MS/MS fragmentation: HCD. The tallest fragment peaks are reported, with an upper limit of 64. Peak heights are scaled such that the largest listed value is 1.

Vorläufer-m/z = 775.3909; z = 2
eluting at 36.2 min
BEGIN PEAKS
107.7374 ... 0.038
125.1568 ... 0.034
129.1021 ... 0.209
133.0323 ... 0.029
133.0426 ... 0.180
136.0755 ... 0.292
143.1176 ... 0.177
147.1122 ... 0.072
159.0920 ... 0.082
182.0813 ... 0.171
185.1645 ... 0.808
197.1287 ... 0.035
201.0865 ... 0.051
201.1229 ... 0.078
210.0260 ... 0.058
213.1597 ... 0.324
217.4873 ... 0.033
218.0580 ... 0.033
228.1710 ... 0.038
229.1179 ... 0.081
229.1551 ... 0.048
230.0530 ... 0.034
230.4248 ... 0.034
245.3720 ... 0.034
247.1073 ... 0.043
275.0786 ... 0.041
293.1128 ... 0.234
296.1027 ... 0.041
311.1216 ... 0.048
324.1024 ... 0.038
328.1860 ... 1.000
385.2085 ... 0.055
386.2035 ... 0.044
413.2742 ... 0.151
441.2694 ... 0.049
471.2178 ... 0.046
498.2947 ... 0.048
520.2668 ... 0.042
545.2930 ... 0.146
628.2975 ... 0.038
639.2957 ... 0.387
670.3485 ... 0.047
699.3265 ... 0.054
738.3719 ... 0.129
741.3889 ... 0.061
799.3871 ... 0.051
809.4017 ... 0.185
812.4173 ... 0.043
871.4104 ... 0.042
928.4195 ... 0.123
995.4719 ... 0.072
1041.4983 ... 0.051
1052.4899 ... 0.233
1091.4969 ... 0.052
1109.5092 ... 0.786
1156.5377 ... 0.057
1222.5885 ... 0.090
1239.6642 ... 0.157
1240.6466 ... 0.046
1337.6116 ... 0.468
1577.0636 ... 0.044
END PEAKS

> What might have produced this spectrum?
VIDLGGGEAVKAEEY - very strong

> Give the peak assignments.
y1: 182.08
y2: 311.12
y5: 639.30
y6: 738.37
y7: 809.40
y9: 995.47
y10: 1052.49
y11: 1109.51
y12: 1222.59
y13: 1337.61
b2: 213.16
b3: 328.19
b4: 441.27
b5: 498.29
b8: 741.39
b9: 812.42
b13: 1239.66
y2-H2O: 293.11
y11-H2O: 1091.50
a2: 185.16
a4: 413.27
int(EA): 201.09
int(ID-CO): 201.12
int(VK): 228.17
int(ID): 229.12
immonium Y: 136.08

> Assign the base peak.
The peak at m/z 328.1860 is the ion b3, which here means the first 3 residues (VID), charge 1+.

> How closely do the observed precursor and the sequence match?
With a calculated m/z of 775.3909, the error comes to +0.1 ppm.